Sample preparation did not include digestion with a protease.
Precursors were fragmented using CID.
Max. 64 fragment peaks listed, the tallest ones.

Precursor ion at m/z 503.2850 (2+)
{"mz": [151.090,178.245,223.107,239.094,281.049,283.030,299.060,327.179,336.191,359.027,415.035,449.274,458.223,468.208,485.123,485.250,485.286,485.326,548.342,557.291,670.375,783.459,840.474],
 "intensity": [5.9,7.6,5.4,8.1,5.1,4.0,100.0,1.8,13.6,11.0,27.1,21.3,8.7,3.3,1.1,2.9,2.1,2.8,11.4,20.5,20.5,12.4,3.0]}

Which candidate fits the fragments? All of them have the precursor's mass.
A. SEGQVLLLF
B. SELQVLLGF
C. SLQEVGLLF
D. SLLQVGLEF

Candidate B: SELQVLLGF.

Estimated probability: 0.99
Peaks accounted for:
y2 223.107
y3 336.191
y4 449.274
b4 458.223
y5 548.342
b5 557.291
b6 670.375
b7 783.459
b8 840.474